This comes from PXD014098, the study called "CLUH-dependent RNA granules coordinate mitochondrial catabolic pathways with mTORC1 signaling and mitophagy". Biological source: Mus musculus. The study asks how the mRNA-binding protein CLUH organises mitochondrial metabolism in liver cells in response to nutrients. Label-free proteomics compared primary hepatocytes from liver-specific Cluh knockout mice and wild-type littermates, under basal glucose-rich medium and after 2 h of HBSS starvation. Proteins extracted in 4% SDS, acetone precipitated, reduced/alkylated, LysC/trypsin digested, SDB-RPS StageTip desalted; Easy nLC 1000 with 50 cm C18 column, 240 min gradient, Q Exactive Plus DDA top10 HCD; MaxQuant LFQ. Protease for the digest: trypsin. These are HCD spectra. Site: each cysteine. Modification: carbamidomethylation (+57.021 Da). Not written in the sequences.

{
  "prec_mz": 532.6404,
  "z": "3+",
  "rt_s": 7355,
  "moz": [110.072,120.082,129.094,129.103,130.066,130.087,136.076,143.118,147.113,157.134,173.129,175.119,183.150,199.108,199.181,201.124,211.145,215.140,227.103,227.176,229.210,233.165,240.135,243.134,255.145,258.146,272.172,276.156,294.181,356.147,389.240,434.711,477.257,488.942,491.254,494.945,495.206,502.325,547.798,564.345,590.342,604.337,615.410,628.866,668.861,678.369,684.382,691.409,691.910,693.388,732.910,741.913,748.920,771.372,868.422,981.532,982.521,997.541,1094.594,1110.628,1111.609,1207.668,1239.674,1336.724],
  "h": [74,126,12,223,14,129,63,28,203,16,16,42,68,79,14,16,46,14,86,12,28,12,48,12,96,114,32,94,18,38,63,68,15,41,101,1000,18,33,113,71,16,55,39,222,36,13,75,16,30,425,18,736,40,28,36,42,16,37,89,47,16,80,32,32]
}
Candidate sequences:
* LPEEIQRDILLEK (0.99)
Modified residues: none
Explained intensity: 78%
Cleavages seen: 9 of 12
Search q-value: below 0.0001
Observed mass: 1594.899 Da
Order taken from the database: I5-D8
Fragment annotation: 129.103 = y1-H2O+ | 130.087 = y1-NH3+ | 147.113 = y1+ | 183.150 = a2+ | 199.108 = internal PE-CO | 199.181 = internal IL-CO | 211.145 = b2+ | 215.140 = internal EI-CO | 227.103 = internal PE | 227.176 = internal IL | 243.134 = internal EI | 258.146 = y2-H2O+ | 276.156 = y2+ | 356.147 = internal PEE | 389.240 = y3+ | 491.254 = b8++ | 494.945 = y12+++ | 502.325 = y4+ | 547.798 = b9++ | 564.345 = y9++ | 604.337 = b10++ | 615.410 = y5+ | 628.866 = y10++ | 684.382 = y11-H2O++ | 693.388 = y11++ | 732.910 = y12-H2O++ | 741.913 = y12++ | 1094.594 = b9+ | 1207.668 = b10+